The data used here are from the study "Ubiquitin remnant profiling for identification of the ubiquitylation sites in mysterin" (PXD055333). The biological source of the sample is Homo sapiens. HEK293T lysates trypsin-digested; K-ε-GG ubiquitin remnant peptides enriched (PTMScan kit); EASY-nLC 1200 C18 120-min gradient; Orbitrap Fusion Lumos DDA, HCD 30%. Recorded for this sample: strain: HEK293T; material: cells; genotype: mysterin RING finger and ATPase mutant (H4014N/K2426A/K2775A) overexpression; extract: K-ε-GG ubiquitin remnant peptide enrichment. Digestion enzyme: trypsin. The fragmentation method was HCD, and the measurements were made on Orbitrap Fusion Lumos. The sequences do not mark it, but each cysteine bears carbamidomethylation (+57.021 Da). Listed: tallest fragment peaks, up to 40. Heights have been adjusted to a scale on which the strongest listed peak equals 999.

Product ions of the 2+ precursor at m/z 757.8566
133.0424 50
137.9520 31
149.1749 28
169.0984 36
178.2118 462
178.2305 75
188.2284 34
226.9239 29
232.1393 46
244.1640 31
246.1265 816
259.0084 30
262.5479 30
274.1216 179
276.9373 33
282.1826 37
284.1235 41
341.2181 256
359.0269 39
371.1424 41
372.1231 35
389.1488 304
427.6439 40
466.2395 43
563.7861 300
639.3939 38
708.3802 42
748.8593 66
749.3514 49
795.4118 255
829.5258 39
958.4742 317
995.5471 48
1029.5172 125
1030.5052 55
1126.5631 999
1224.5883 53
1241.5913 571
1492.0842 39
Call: CIDPAYSK[GG]AYGR, secure, 99%
Modified residues: a diglycine remnant of ubiquitin on K8; Elemental formula: C65H99N19O21S; Monoisotopic mass: 1513.6984 Da; Cleavages seen: 8 of 11; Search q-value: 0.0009; Specificity: one end was not made by the enzyme; Order taken from the database: C1-I2, A9-Y10, G11-R12
Peak annotations:
133.0424 50 a1
137.9520 31 unassigned
149.1749 28 unassigned
169.0984 36 int PA
178.2118 462 unassigned
178.2305 75 unassigned
188.2284 34 unassigned
226.9239 29 unassigned
232.1393 46 y2
244.1640 31 unassigned
246.1265 816 a2
259.0084 30 unassigned
262.5479 30 unassigned
274.1216 179 b2
276.9373 33 unassigned
282.1826 37 unassigned
284.1235 41 int DPA
341.2181 256 unassigned
359.0269 39 unassigned
371.1424 41 b3-H2O
372.1231 35 unassigned
389.1488 304 b3
427.6439 40 unassigned
466.2395 43 y4
563.7861 300 y9^2+
639.3939 38 unassigned
708.3802 42 y5
748.8593 66 unassigned
749.3514 49 unassigned
795.4118 255 y6
829.5258 39 unassigned
958.4742 317 y7
995.5471 48 unassigned
1029.5172 125 y8
1030.5052 55 unassigned
1126.5631 999 y9
1224.5883 53 unassigned
1241.5913 571 y10
1492.0842 39 unassigned